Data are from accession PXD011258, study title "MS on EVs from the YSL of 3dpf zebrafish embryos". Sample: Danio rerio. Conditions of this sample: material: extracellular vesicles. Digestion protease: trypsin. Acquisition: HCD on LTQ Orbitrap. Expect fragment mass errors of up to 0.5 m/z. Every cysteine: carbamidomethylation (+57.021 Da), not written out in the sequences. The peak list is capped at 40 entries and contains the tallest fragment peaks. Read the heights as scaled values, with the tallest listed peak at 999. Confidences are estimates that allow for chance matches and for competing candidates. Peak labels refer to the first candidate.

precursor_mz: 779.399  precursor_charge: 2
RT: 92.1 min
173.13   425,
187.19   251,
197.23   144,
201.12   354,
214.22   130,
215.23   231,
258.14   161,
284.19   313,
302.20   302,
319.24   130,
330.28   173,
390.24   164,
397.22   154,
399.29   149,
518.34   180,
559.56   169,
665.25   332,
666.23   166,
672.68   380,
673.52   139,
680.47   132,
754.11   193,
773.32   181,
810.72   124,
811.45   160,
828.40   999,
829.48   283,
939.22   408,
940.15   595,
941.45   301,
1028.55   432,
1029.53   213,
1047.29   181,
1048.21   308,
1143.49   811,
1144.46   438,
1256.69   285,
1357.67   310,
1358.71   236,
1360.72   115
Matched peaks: {"319.24": "y3", "390.24": "y4", "518.34": "y5", "665.25": "y6", "828.40": "y7", "941.45": "y8", "1028.55": "y9", "1143.49": "y10", "1256.69": "y11", "1357.67": "y12", "201.12": "b2", "302.20": "b3", "811.45": "y7-NH3", "284.19": "b3-H2O", "397.22": "b4-H2O", "173.13": "a2", "666.23": "y6 M+1", "829.48": "y7 M+1", "1029.53": "y9 M+1", "1144.46": "y10 M+1", "1358.71": "y12 M+1"}
Top candidate: SITLDSIYFQAGSR, confident
Intensity explained: 63%; Bond coverage: 10 of 13; From protein: FRAS1-related extracellular matrix protein 3 precursor (frem3, B6IDE8); Species: Danio rerio; Measured neutral mass: 1556.783 Da; Stretches of unproven order: S1-I2, G12-R14